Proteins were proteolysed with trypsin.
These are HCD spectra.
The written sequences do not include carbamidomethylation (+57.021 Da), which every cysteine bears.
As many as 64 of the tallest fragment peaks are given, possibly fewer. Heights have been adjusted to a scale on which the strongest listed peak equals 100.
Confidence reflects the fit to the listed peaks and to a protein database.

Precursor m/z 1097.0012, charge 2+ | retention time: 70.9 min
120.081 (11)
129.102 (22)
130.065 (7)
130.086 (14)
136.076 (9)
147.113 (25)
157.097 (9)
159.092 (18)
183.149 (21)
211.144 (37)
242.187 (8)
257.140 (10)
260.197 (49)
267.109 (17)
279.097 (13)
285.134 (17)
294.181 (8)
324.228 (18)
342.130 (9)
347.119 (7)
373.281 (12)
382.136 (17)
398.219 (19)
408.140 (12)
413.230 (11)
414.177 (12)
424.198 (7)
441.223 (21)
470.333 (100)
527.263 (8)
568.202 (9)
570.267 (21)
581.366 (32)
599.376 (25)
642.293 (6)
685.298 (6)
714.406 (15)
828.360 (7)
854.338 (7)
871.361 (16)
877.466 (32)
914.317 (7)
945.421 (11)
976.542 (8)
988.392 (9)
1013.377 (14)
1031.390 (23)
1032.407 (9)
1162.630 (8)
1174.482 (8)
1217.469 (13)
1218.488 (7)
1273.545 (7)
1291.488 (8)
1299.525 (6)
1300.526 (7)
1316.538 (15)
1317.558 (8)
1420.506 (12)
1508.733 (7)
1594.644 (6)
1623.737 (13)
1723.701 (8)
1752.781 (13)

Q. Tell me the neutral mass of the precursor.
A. The neutral mass is 2191.988 Da, from (m/z − 1.00728) × 2.

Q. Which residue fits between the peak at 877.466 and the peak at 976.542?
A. The distance between the peaks is 99.076, which fits the residue mass of valine (V), 99.068.

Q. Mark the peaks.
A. imm(F) 120.08, a1 129.10, y1-NH3 130.09, imm(Y) 136.08, y1 147.11, b1 157.10, imm(W) 159.09, PL-CO internal 183.15, PL internal 211.14, y2-H2O 242.19, FH-CO internal 257.14, y2 260.20, HE internal 267.11, YD internal 279.10, FH internal 285.13, PLL internal 324.23, DEP internal 342.13, CW internal 347.12, y3 373.28, HED internal 382.14, YDE internal 408.14, a3 413.23, FHE internal 414.18, b3 441.22, y4 470.33, b4 570.27, y5-H2O 581.37, y5 599.38, b5 685.30, y6 714.41, b7 871.36, y7 877.47, y15++ 945.42, y8 976.54, b8-H2O 1013.38, b8 1031.39, b9 1217.47, b10 1316.54, y13 1623.74, y14 1752.78

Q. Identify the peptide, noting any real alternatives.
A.
1) (carb)-LFHEDGECWVYDEPLLK [0.99]

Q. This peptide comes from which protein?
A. Oxysterol-binding protein-related protein 9 (OSBPL9, Q96SU4), residues 713 to 729.